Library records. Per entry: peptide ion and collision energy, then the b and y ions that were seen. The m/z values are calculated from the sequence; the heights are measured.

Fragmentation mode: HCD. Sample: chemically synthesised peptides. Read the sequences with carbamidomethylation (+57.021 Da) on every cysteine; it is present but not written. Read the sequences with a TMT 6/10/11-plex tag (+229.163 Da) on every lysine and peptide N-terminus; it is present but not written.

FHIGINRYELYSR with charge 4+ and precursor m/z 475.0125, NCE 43
(175.119,590) <y1>
(257.652,100) <b2++>
(262.151,90) <y2>
(342.705,40) <b4++>
(377.239,1000) <b1>
(425.214,110) <y3>
(456.269,300) <b6++>
(514.298,560) <b2>
(534.319,20) <b7++>
(538.298,140) <y4>
(550.778,50) <y8++>
(607.320,50) <y9++>
(635.831,330) <y10++>
(667.341,90) <y5>
(684.403,20) <b4>
(692.373,70) <y11++>
(830.404,130) <y6>

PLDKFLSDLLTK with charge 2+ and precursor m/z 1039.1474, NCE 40
(327.223,50) <b1>
(376.276,560) <y1>
(440.307,180) <b2>
(477.323,500) <y2>
(555.334,1000) <b3>
(590.407,230) <y3>
(687.905,340) <b8++>
(703.492,520) <y4>
(744.447,140) <b9++>
(761.984,330) <y9++>
(818.518,110) <y5>
(819.498,80) <y10++>
(905.551,240) <y6>
(912.592,280) <b4>
(1018.635,200) <y7>
(1059.660,290) <b5>
(1165.703,150) <y8>
(1172.744,200) <b6>
(1259.776,80) <b7>
(1374.803,570) <b8>
(1487.887,110) <b9>
(1600.971,80) <b10>

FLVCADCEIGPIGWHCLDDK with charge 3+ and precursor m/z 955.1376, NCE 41
(376.276,1000) <y1>
(377.239,700) <b1>
(440.226,10) <y5++>
(490.323,890) <b2>
(491.303,580) <y2>
(508.755,210) <y6++>
(589.391,930) <b3>
(606.330,390) <y3>
(630.306,40) <y8++>
(719.414,410) <y4>
(735.374,40) <y10++>
(749.422,520) <b4>
(763.885,50) <y11++>
(820.459,230) <b5>
(879.444,650) <y5>
(935.486,780) <b6>
(1016.503,320) <y6>
(1095.516,250) <b7>
(1202.583,50) <y7>
(1224.559,530) <b8>
(1259.604,110) <y8>
(1337.643,110) <b9>
(1394.665,160) <b10>
(1469.741,20) <y10>
(1526.762,40) <y11>

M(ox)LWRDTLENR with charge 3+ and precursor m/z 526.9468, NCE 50
(175.119,1000) <y1>
(289.162,600) <y2>
(377.206,180) <b1>
(418.204,240) <y3>
(452.236,50) <y7++>
(490.290,40) <b2>
(531.289,370) <y4>
(545.275,50) <y8++>
(601.817,40) <y9++>
(632.336,480) <y5>
(747.363,290) <y6>

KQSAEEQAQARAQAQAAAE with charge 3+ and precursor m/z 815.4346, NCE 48
(148.060,1000) <y1>
(219.098,510) <y2>
(290.135,20) <y3>
(294.218,180) <b1++>
(358.247,250) <b2++>
(401.763,370) <b3++>
(437.282,230) <b4++>
(501.803,510) <b5++>
(566.324,470) <b6++>
(587.428,210) <b1>
(630.353,490) <b7++>
(665.872,270) <b8++>
(715.487,70) <b2>
(729.901,180) <b9++>
(765.420,80) <b10++>
(802.519,40) <b3>
(843.470,40) <b11++>
(873.556,50) <b4>
(878.989,20) <b12++>
(915.464,10) <y9>
(943.018,60) <b13++>
(978.537,50) <b14++>
(986.501,30) <y10>
(1002.598,70) <b5>
(1042.566,30) <b15++>
(1114.560,20) <y11>
(1131.641,80) <b6>
(1185.597,20) <y12>
(1259.700,40) <b7>
(1313.656,20) <y13>
(1330.737,30) <b8>

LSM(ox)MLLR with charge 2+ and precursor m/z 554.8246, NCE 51
(175.119,1000) <y1>
(288.203,100) <y2>
(343.254,270) <b1>
(401.287,70) <y3>
(430.286,490) <b2>
(532.328,100) <y4>
(577.322,120) <b3>

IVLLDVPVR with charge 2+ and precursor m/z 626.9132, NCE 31
(175.119,130) <y1>
(343.254,130) <b1>
(371.240,50) <y3>
(442.323,90) <b2>
(470.309,1000) <y4>
(555.407,70) <b3>
(585.336,20) <y5>
(668.491,40) <b4>
(698.420,30) <y6>
(783.518,850) <b5>
(811.504,60) <y7>
(882.586,120) <b6>
(910.572,130) <y8>
(979.639,10) <b7>
(1078.707,30) <b8>

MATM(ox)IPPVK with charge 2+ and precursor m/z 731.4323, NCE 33
(335.228,20) <y4++>
(361.211,130) <b1>
(376.276,160) <y1>
(432.248,110) <b2>
(475.344,20) <y2>
(533.295,100) <b3>
(572.397,100) <y3>
(669.450,1000) <y4>
(680.331,180) <b4>
(782.534,60) <y5>
(793.415,210) <b5>
(929.569,10) <y6>
(1030.617,20) <y7>
(1086.589,10) <b8>
(1101.654,20) <y8>

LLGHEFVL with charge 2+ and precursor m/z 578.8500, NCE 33
(231.170,30) <y2>
(325.713,260) <b4++>
(343.254,10) <b1>
(390.234,1000) <b5++>
(456.338,20) <b2>
(463.768,630) <b6++>
(513.303,90) <b7++>
(513.360,50) <b3>
(650.419,80) <b4>
(779.461,70) <b5>
(926.530,20) <b6>